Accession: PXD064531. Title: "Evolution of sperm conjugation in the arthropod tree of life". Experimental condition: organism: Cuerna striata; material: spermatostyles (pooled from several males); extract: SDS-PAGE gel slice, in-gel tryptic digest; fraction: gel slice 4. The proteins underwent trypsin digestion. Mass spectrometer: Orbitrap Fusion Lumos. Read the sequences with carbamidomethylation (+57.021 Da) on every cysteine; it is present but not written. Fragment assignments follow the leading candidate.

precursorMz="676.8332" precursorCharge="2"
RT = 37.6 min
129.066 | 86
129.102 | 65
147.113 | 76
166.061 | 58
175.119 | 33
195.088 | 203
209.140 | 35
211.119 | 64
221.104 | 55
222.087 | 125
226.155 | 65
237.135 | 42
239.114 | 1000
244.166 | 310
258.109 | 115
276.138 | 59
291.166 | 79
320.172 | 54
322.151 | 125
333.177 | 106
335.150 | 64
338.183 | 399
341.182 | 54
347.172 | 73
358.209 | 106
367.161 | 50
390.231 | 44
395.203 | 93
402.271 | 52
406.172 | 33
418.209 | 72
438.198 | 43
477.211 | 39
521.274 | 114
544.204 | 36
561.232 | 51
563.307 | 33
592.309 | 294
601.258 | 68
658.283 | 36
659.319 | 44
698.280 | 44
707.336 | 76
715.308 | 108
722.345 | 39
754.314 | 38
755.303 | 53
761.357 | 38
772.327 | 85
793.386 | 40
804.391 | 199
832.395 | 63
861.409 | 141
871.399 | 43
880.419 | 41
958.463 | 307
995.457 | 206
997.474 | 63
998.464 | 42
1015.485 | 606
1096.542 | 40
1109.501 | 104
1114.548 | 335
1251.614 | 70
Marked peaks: {"147.113": "y1", "244.166": "y2", "358.209": "y3", "521.274": "y4", "592.309": "y5", "707.336": "y6", "804.391": "y7", "861.409": "y8", "958.463": "y9", "1015.485": "y10", "1114.548": "y11", "1251.614": "y12", "239.114": "b2", "338.183": "b3", "395.203": "b4", "761.357": "b8", "832.395": "b9", "995.457": "b10", "1109.501": "b11", "129.102": "y1-H2O", "226.155": "y2-H2O", "341.182": "y3-NH3", "998.464": "y10-NH3", "221.104": "b2-H2O", "320.172": "b3-H2O", "211.119": "a2", "209.140": "int HV-CO", "237.135": "int HV", "367.161": "int PGPN[Deamidated]", "438.198": "int PGPN[Deamidated]A", "561.232": "int PN[Deamidated]AYN", "601.258": "int PGPN[Deamidated]AY", "658.283": "int PN[Deamidated]AYNP"}
First choice: THVGPGPN[Deamidated]AYNPK
Est. probability: 0.99
Modified residues: deamidation on N8; Calculated mass: 1351.6521 Da; Cleavages seen: 12 of 12; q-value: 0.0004; Source protein: Outer dense fiber protein 3 (g.15499, A0A1B6GHM7); Measured neutral mass: 1351.652 Da; Residues the ladder does not order: none